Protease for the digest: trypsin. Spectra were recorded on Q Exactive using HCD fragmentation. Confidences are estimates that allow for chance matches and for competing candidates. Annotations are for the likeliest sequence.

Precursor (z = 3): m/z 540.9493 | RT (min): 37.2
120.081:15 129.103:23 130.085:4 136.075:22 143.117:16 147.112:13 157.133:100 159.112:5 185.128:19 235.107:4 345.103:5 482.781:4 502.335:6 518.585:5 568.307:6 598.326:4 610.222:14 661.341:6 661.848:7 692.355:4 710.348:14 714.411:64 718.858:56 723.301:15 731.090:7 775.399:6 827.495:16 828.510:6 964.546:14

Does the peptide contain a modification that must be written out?
Yep: a diglycine remnant of ubiquitin on K11.

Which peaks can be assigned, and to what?
  157.133 a2
  714.411 y5
  718.858 y11++
  129.103 y1-H2O
  185.128 b2
  827.495 y6
  710.348 y11-NH3++
  964.546 y7
  147.112 y1
  661.848 y10++ 13C
  775.399 y12++
  568.307 internal LPDK[GG]
  502.335 y3
  661.341 y10++
  345.103 internal DND
  482.781 y7++
  130.085 y1-NH3

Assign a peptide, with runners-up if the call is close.
ALDNDQHLPDK[GG]LK
Confidence in the match: confident
Competing matches: none

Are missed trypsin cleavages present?
Zero.

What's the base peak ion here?
You are looking at a2 at m/z 157.133, which corresponds to the first 2 residues (AL), charge 1+, minus CO.

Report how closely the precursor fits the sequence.
The error is -0.4 ppm relative to the theoretical m/z of 540.9495.

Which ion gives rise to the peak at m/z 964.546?
m/z 964.546 is assigned as y7, that is, the last 7 residues (HLPDKLK), charge 1+.